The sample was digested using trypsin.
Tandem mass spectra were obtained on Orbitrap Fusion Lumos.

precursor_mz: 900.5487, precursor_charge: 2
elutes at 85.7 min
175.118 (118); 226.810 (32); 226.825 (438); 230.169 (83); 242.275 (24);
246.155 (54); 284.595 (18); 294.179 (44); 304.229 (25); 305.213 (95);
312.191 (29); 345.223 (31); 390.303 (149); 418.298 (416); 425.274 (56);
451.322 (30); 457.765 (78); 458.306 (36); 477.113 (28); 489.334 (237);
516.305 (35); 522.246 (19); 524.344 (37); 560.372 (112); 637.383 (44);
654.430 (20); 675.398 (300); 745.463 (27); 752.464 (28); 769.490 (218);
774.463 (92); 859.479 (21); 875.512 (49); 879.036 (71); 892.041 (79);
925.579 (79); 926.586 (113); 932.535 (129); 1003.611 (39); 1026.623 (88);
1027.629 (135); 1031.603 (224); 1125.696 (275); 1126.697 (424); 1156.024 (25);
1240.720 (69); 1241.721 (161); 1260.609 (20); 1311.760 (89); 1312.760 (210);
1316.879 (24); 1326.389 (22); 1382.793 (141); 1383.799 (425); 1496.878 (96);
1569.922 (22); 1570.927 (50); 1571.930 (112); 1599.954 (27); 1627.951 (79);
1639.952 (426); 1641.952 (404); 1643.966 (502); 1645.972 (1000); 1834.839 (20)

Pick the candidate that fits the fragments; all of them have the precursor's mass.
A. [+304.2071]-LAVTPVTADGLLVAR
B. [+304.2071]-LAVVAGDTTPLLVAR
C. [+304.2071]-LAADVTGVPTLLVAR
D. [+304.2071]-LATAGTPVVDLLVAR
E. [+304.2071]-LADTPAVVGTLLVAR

Answer: C ([+304.2071]-LAADVTGVPTLLVAR).

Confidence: 99%
Assigned peaks: 175.118 y1, 246.155 y2, 294.179 internal PTL-H2O, 305.213 cleaved tag, 312.191 internal PTL, 345.223 y3, 390.303 a1, 418.298 b1, 425.274 internal PTLL, 458.306 y4, 489.334 b2, 524.344 internal PTLLV, 560.372 b3, 654.430 y6-H2O, 675.398 b4, 752.464 y7-NH3, 769.490 y7, 774.463 b5, 875.512 b6, 892.041 precursor-NH3^2, 925.579 y9, 932.535 b7, 1003.611 a8, 1026.623 y10, 1031.603 b8, 1125.696 y11, 1240.720 y12, 1311.760 y13, 1382.793 y14